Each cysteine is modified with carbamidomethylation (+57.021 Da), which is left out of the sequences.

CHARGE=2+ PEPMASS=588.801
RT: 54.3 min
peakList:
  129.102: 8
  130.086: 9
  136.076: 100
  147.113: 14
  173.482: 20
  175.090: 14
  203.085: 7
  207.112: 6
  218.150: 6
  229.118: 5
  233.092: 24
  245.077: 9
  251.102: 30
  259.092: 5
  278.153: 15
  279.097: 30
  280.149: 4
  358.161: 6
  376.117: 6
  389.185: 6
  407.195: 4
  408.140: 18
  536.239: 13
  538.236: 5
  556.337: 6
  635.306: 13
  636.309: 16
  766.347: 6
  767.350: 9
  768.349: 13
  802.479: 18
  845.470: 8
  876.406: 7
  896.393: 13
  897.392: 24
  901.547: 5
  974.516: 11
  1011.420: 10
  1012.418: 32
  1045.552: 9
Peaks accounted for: y1+ +K 147.113, y7+ 845.470, y8+ +E 974.516, y9+ +A 1045.552, b2+ +MA 203.085, y1-H2O+ 129.102, y1-NH3+ 130.086, a2+ 175.090
Proposed peptide: MAEDTQQLLK - 90%
Modifications: none
Monoisotopic mass: 1175.5856 Da
Bonds covered: 4 of 9
Source protein: ATP phosphoribosyltransferase (CHLRE_09g410650v5, A0A2K3DFM2)
Residues: 90-99
Organism: Chlamydomonas reinhardtii
Order taken from the database: D4-L9
Another precursor seems to contribute: YDEMVEEMK, 2+, precursor 587.24. Ions: y2+ 278.153, b2+ 279.097, y3+ 407.195, b3+ 408.140, y4+ 536.239, y5+ 635.306, y6+ 766.347

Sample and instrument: Sampled organism(s): Chlamydomonas reinhardtii. Proteins were cut into peptides with trypsin. For these measurements the instrument was Orbitrap Fusion and fragmentation was done by HCD.